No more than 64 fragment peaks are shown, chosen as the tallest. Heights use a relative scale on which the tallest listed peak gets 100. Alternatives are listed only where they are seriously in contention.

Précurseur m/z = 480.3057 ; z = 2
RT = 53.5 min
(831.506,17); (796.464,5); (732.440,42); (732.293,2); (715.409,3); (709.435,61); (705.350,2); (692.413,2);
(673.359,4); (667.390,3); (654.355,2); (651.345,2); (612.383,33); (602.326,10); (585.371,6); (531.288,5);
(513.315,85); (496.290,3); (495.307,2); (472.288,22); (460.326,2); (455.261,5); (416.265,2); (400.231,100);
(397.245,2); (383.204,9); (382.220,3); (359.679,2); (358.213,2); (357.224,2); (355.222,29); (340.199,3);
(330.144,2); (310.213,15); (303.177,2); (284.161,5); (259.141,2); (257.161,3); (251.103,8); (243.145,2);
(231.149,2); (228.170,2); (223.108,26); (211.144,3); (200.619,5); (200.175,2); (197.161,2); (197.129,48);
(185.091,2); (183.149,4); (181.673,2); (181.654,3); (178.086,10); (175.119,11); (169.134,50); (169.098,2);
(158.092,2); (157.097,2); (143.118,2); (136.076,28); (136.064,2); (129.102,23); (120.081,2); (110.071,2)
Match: KVFIPVTR
Reliability: 0.99
Mods: none; Mass error: +0.5 ppm; Matched intensity: 17%; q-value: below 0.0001; Taxon: Mycobacterium tuberculosis
Fragment assignments: y6 = 732.440, y4 = 472.288, y7 = 831.506, y1 = 175.119, b5 = 585.371, y4-NH3 = 455.261, b2-NH3 = 211.144, y6-NH3 = 715.409, b2 = 228.170, y1-NH3 = 158.092, imm(F) = 120.081, b3-NH3 = 358.213, a2 = 200.175, y2-NH3 = 259.141, b3-H2O = 357.224
Likely co-fragmented peptide: YSPVLPAGR, charge 2, m/z 480.27; its peaks: b2 = 251.103, y3 = 303.177, y4 = 400.231, y5 = 513.315, y6 = 612.383, y7 = 709.435, y8 = 796.464

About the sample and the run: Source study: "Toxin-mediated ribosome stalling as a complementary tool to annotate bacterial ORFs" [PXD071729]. Source organism: Mycobacterium tuberculosis H37Rv. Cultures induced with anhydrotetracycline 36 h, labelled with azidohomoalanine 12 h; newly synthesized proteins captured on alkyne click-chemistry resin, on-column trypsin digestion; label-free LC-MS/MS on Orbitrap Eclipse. Protein digestion was performed with trypsin. The peptides were measured on Orbitrap Eclipse.